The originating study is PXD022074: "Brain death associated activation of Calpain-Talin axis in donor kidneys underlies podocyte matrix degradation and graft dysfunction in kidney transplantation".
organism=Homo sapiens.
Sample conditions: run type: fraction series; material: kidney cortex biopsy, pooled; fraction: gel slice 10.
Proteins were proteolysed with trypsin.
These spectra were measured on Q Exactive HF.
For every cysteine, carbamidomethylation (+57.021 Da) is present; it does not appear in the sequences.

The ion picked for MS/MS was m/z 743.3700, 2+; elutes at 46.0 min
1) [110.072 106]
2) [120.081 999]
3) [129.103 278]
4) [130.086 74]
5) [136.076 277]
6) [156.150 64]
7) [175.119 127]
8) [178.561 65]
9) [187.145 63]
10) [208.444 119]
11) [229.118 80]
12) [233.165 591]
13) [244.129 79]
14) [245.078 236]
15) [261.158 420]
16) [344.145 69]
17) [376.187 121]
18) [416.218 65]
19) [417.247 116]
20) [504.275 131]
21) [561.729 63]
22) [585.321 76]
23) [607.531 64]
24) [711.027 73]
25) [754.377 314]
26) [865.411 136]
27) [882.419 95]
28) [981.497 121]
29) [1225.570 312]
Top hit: FLDEVQSYSGVNK - high, 90%
Mods: none
Elemental formula: C66H100N16O23
Precursor error: +7.2 ppm
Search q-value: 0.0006
Protein's organism: Homo sapiens
Neutral mass: 1484.725 Da
Order not shown by the fragments: F1-L2, S7-Y8, G10-V11, N12-K13
Fragment annotation:
Imm-F 120.081
y1-18 129.103
y1-17 130.086
Imm-Y 136.076
LD internal 229.118
a2 233.165
y2-17 244.129
DE internal 245.078
b2 261.158
DEV internal 344.145
b3 376.187
y4 417.247
y5 504.275
y7 754.377
y8-17 865.411
y8 882.419
y9 981.497
b11 1225.570